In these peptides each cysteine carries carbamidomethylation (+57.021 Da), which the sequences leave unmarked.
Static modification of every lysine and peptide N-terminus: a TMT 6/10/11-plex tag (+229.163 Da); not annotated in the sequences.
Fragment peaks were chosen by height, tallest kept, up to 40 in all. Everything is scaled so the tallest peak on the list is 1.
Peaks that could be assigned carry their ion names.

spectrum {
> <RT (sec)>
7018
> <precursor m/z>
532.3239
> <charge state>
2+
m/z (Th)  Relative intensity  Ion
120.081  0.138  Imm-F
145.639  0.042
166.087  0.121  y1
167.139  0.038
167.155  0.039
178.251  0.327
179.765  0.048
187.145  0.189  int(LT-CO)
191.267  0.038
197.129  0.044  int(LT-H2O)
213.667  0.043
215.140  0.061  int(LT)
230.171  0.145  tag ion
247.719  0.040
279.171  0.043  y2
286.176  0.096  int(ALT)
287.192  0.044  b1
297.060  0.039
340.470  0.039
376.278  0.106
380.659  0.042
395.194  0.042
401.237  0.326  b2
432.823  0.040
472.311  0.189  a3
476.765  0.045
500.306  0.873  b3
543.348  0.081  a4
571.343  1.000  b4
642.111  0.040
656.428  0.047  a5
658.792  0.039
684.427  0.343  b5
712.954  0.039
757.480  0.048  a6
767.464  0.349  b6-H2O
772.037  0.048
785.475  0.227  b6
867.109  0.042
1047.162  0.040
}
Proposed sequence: GNVALTLF (prob. 0.99)
Modifications: only the fixed ones
Calculated monoisotopic mass: 1062.6276 Da
Precursor mass error: +5.3 ppm
Intensity explained: 78%
Bonds covered: 7 of 7
Protein's organism: Desulfitobacterium hafniense
Observed mass: 1062.633 Da

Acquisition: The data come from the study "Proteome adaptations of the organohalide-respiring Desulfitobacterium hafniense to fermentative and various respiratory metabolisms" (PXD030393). The sample is from Desulfitobacterium hafniense DCB-2. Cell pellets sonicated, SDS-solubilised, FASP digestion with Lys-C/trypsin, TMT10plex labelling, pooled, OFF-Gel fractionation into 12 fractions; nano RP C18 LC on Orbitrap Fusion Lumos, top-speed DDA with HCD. Sample conditions: strain: DCB-2; material: cells; extract: OFF-Gel peptide fraction; fraction: 03. For digestion, trypsin was used. Spectra from Orbitrap Fusion Lumos, fragmentation method HCD.